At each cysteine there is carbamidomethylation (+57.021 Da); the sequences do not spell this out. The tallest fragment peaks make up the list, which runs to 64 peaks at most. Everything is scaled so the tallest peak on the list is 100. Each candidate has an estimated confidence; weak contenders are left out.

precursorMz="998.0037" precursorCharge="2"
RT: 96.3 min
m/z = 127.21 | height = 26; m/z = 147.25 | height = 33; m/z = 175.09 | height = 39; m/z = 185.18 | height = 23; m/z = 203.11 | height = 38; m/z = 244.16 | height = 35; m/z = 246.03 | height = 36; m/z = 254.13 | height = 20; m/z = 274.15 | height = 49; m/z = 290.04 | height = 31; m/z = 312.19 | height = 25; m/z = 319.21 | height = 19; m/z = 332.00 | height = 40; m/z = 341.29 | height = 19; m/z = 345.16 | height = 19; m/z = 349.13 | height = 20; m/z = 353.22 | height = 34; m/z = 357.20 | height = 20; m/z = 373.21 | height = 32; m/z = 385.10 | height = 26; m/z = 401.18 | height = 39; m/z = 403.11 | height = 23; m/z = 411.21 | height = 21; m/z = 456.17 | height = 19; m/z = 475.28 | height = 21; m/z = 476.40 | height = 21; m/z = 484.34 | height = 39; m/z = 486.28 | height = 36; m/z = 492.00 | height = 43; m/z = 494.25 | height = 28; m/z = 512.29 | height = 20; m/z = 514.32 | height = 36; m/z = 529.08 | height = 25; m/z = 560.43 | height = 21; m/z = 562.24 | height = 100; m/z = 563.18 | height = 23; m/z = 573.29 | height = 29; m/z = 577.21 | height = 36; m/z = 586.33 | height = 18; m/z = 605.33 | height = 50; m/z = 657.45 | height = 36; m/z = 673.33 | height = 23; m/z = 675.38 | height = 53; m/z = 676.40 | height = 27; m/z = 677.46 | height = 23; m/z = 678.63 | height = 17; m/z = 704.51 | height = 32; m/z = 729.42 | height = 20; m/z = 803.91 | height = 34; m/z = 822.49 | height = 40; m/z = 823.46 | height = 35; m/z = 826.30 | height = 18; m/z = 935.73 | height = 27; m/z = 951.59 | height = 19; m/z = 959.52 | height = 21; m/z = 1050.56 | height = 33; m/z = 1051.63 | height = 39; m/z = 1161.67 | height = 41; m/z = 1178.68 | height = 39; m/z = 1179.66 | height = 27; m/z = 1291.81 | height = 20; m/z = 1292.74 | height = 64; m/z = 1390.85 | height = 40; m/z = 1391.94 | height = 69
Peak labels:
mz,ion
147.25,y1+ +K
319.21,y3+ +TA
562.24,y5+ +NE
675.38,y6+ +L
822.49,y7+ +F
935.73,y8+ +L
1050.56,y9+ +D
1178.68,y10+ +Q
1291.81,y11+ +I
1390.85,y12+ +V
203.11,b2+ +AM
332.00,b3+ +E
492.00,b4+ +C
605.33,b5+ +I
704.51,b6+ +V
185.18,b2-H2O+
175.09,a2+
563.18,y5+ isotope
1179.66,y10+ isotope
Peptide: AMECIVIQDLFLNETAK (99%)
Elemental formula: C87H143N21O28S2; Explained intensity: 35%; Bond coverage: 13 of 16; Observed mass: 1993.993 Da

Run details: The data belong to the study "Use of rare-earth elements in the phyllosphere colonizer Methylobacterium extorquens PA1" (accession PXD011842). Species: Methylorubrum extorquens PA1. The proteins were cleaved with trypsin. Peptides were fragmented with HCD and the spectra were recorded on Orbitrap Fusion. Fragment masses are of low resolution, good to about 0.5 m/z.